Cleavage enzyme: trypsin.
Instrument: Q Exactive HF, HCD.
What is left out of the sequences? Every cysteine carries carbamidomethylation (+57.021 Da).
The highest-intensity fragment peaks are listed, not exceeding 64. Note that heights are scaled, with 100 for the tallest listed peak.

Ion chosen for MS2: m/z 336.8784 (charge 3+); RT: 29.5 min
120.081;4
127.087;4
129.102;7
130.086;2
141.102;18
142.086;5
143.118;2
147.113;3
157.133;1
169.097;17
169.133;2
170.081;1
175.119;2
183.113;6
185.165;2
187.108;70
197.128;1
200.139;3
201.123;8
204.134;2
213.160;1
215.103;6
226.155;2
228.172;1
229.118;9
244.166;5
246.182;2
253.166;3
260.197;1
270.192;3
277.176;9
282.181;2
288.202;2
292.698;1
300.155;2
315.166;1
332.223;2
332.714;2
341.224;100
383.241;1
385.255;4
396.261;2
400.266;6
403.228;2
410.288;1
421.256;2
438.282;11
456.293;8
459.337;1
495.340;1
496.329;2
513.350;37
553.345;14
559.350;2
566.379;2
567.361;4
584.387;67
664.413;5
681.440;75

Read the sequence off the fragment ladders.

The precursor, m/z 336.8784 with charge state 3+, has neutral mass 1007.613 Da.

Start at 19.018 (water plus a proton) and follow the y series from the C-terminus:
y1 147.113: +128.095 = K
y2 244.166: +97.053 = P
y3 400.266: +156.100 = R
y4 513.350: +113.084 = L/I
y5 584.387: +71.037 = A
y6 681.440: +97.053 = P
Subtracting the last y ion from MH+: 327.18 = a stretch of undetermined residues

What the steps support is [327.18 Da]PALRPK; they leave the rest open. I and L are not distinguished.

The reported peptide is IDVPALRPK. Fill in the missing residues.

The gap of 327.18 is IDV, calculated 327.179.
The peptide's calculated mass is 1007.613 Da.

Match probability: 99%
Annotated peaks: 129.102 y1-H2O | 130.086 y1-NH3 | 141.102 int PA-CO | 147.113 y1 | 169.097 int PA | 169.133 int VP-CO | 187.108 int DV-CO | 197.128 int VP | 201.123 a2 | 215.103 int DV | 226.155 y2-H2O | 229.118 b2 | 244.166 y2 | 270.192 int LR | 282.181 int PAL | 292.698 y5^2 | 332.714 y6-NH3^2 | 341.224 y6^2 | 400.266 y3 | 438.282 int PALR | 495.340 y4-H2O | 496.329 y4-NH3 | 513.350 y4 | 567.361 y5-NH3 | 584.387 y5 | 664.413 y6-NH3 | 681.440 y6